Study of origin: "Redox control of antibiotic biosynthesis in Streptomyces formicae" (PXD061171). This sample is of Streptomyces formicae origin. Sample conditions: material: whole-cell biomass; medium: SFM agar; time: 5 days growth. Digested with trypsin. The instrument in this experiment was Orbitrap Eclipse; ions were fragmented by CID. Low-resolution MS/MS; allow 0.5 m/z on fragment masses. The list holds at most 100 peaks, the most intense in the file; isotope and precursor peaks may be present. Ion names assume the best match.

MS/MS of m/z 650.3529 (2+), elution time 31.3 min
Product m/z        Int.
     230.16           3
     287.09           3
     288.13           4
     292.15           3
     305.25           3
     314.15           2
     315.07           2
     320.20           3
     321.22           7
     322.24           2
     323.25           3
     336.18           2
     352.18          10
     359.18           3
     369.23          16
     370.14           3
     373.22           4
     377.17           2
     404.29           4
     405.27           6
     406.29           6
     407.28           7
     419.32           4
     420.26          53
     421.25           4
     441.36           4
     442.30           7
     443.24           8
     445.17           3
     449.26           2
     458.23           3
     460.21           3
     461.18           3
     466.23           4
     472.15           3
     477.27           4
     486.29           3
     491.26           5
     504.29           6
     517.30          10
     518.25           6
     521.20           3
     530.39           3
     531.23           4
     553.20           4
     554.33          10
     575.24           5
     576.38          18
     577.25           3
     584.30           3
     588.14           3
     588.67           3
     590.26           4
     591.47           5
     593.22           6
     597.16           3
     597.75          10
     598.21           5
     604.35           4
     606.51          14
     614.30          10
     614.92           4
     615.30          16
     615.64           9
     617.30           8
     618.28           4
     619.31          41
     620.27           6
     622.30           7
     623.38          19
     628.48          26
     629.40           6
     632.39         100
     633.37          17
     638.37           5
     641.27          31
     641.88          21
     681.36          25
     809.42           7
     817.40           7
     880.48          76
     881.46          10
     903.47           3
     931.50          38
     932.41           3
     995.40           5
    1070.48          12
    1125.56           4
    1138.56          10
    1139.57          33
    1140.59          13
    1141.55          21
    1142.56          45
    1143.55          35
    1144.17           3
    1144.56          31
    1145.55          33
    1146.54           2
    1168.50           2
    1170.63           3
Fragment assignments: y3 = 369.23 | y5 = 584.30 | y6 = 681.36 | y7 = 809.42 | y8 = 880.48 | b1 = 420.26 | b2 = 491.26 | b3 = 619.31 | b5 = 817.40 | b6 = 931.50 | b8 = 1125.56 | y3-NH3 = 352.18 | y4-NH3 = 466.23 | a6 = 903.47 | p-H2O(2+) = 641.27 | y3 13C = 370.14 | b1 13C = 421.25 | b3 13C = 620.27 | y8 13C = 881.46 | b6 13C = 932.41
Candidates:
* [TMTpro]-DAQPTNPPR (confidence 0.99)
Theoretical neutral mass: 1298.6904 Da | Backbone bonds with an ion: 7 of 8 | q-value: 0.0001 | Protein: Redox-sensing transcriptional regulator QorR (KY5_5755c, A0A291QH54) | Residues: 74-82 | Neutral mass: 1298.691 Da